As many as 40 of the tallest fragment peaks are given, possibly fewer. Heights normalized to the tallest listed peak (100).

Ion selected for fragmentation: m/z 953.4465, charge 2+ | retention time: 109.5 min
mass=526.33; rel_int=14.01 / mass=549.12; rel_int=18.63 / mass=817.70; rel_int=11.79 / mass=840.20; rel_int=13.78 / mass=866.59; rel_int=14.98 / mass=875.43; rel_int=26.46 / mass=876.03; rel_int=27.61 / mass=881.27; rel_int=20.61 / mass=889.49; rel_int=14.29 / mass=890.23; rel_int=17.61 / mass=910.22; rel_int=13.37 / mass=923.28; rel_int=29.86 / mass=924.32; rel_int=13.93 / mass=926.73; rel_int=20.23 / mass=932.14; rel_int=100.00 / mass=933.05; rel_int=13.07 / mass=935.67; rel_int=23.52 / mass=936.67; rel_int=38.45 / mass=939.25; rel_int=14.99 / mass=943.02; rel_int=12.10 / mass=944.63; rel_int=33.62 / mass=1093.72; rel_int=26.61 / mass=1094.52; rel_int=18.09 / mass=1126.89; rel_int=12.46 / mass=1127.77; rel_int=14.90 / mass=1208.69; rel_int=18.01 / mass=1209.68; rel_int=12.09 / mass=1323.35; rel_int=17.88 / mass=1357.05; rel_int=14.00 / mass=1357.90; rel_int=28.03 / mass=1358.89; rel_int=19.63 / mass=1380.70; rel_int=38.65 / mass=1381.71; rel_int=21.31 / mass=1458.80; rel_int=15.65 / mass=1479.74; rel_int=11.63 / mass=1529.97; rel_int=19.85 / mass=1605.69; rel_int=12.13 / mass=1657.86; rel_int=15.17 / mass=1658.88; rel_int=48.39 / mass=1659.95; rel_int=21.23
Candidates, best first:
* [+43.0058]-IAAQVGDDPC[+57.0215]C[+57.0215]VYIGPK | 0.80
* something else | 0.20
Assigned peaks: 1380.70 = y12+ | 944.63 = parent-H2O++ | 1093.72 = y9+ | 875.43 = y16++ | 1381.71 = y12+ 13C | 1208.69 = y10+ | 526.33 = b5+ | 840.20 = y15++ | 1605.69 = b14+ | 1209.68 = y10+ 13C | 1479.74 = y13+

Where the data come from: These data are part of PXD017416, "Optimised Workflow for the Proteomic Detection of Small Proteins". The sample analysed here came from Bacillus subtilis subsp. subtilis str. 168. The sample: strain: 168 trp+; material: cells; extract: Lys-C digest; method: LTQ Orbitrap Elite, CID. The spectra were recorded with CID fragmentation. Fragment m/z values are accurate only to about 0.5.